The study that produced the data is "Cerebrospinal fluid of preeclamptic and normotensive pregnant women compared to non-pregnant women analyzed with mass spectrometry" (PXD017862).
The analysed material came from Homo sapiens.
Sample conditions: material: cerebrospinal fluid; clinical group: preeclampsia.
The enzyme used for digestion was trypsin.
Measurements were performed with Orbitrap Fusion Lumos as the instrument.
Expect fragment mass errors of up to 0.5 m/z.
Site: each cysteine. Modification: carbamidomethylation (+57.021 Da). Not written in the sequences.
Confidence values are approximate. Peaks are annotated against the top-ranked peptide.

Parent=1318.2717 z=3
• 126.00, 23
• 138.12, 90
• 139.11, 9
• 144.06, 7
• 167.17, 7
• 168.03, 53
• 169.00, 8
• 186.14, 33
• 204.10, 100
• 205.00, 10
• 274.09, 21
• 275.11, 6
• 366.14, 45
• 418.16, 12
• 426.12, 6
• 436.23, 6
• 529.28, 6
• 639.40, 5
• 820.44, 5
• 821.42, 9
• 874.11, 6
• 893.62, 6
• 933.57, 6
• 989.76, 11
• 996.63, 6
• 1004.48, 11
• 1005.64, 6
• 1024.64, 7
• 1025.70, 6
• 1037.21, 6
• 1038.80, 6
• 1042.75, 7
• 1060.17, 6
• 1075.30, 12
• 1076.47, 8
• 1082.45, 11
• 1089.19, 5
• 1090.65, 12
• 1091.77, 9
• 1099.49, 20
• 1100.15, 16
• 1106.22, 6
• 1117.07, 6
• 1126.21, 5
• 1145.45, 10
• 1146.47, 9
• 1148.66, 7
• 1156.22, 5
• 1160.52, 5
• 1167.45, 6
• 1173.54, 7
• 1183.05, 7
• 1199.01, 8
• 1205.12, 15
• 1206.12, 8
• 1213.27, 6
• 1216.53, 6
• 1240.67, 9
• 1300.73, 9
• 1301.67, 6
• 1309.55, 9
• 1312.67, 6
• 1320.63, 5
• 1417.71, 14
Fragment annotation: a3 204.10, y2 274.09, y7 820.44, y9 1004.48, y9 isotope 1005.64, y21++ 1024.64, y22++ 1106.22, y11 1146.47, b22-H2O++ 1173.54, y12-NH3 1216.53, y13 1320.63, y14 1417.71
First choice: SGSETPLPETDLAHCFYSGTVNGDPSSAAALSLCEGVR
Confidence: 90%
Other contenders: -
Formula: C166H258N46O62S2; Monoisotopic mass: 3951.7891 Da; Error: +1.1 ppm; Share of listed intensity explained: 24%; Cleavages seen: 8 of 37; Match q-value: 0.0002; Neutral mass: 3951.793 Da; Order not fixed by the main ion series: S1-F16, S18-D24, A30-L31, S32-G36, V37-R38